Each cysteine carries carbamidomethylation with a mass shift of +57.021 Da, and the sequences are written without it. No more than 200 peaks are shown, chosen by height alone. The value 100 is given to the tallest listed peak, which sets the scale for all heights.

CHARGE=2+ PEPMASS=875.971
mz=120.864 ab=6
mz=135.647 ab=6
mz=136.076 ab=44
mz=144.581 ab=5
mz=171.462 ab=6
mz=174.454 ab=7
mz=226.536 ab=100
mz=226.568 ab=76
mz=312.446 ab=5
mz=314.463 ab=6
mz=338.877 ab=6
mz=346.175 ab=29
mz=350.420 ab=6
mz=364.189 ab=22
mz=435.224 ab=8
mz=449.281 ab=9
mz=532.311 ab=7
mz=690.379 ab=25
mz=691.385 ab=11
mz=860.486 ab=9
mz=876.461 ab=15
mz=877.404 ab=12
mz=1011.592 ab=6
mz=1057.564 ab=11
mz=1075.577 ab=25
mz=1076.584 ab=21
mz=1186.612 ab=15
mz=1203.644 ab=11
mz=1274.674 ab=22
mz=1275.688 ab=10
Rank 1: LSYLAQGGTAVGTGLNTK
Assignment confidence: highly likely
Mods: none | Formula: C76H127N21O26 | Intensity explained: 50% | Bonds covered: 7 of 17 | Stretches of unproven order: L1-Y3, G7-T9, A10-V11, G12-T13, G14-K18
Identified fragments: imm(Y) = 136.076, b3-H2O = 346.175, y7 = 690.379, y12 = 1075.577, b3 = 364.189, y14 = 1274.674, y12 iso1 = 1076.584, y13-NH3 = 1186.612, y13 = 1203.644, y7 iso1 = 691.385, y12-H2O = 1057.564, y14 iso1 = 1275.688, y9 = 860.486, internal-SYLA = 435.224, y5 = 532.311

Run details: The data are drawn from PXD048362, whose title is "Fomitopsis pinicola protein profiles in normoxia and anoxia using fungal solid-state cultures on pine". Species sampled: Fomitopsis pinicola. The peptides come from proteins digested with trypsin. The experiment used Orbitrap Exploris 480 as its mass spectrometer.